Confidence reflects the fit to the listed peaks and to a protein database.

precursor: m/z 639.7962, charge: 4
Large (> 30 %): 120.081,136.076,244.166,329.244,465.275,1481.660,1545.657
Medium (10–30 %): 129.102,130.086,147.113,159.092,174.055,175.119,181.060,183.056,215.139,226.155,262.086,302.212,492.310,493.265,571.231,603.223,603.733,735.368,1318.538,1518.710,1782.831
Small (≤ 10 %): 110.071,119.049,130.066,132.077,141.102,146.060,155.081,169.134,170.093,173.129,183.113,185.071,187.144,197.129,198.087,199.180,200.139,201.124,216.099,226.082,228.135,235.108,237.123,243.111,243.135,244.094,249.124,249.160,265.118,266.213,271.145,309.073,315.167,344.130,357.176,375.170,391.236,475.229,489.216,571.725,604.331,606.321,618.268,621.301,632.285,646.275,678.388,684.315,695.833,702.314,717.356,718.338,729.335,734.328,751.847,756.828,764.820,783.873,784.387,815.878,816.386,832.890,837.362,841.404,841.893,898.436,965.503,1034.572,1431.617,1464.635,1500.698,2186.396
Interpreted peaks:
147.113 y1 +K
244.166 y2 +P
391.236 y3 +F
606.321 y5 +NT
735.368 y6 +E
898.436 y7 +Y
1518.710 y12
841.404 y13++ +Y
1782.831 y14 +T
262.086 b2 +NM(+15.99)
375.170 b3 +I
489.216 b4 +N
1318.538 b11
1431.617 b12 +L
1545.657 b13 +N
129.102 y1-H2O
130.086 y1-NH3
226.155 y2-H2O
717.356 y6-H2O
718.338 y6-NH3
1500.698 y12-H2O
832.890 y13-NH3++
198.087 b2-CH4SO
1481.660 b13-CH4SO
357.176 internal-INE
120.081 F immonium
136.076 Y immonium
Candidates, best first:
1. NM(+15.99)INEGVTYEILNLYENTFPK and a calcium ion in place of two protons (+37.947 Da), position not fixed by the fragments (probable, 90%)

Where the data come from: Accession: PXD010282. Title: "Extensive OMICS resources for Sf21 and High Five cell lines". Species in the dataset: Spodoptera frugiperda and Trichoplusia ni. Recorded for this sample: strain: Sf21; material: cells; extract: tryptic peptides, high pH reversed-phase prefractionated; method: MaxQuant Andromeda peak list, HCD FTMS. Protease for the digest: trypsin. The software merged each recognised isotope cluster into one peak at charge 1.